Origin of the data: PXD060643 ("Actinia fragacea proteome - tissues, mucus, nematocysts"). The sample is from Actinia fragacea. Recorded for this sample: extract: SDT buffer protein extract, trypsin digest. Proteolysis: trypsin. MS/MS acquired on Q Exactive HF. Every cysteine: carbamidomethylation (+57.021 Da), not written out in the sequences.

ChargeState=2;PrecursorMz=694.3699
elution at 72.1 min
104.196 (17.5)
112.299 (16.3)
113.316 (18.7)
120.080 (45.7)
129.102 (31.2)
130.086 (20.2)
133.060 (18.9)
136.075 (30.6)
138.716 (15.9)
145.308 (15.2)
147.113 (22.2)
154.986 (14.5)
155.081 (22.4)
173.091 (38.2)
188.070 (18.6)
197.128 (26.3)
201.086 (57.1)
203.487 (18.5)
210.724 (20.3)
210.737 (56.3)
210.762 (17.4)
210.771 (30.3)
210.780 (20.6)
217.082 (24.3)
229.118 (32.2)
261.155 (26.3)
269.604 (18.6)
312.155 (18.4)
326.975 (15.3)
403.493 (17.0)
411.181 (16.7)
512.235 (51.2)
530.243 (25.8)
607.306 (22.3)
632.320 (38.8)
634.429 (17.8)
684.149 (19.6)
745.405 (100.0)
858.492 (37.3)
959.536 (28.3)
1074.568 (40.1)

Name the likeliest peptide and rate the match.
EALDTILEELNK
Confidence in the match: secure, 99%
Alternative assignments: n/a

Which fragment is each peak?
  147.113 y1
  261.155 y2
  632.320 y5
  745.405 y6
  858.492 y7
  959.536 y8
  1074.568 y9
  201.086 b2
  530.243 b5
  129.102 y1-H2O
  130.086 y1-NH3
  411.181 b4-H2O
  512.235 b5-H2O
  173.091 a2
  217.082 int. DT
  229.118 int. LD

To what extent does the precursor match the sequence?
The m/z calculates to 694.3694, so the error is +0.7 ppm.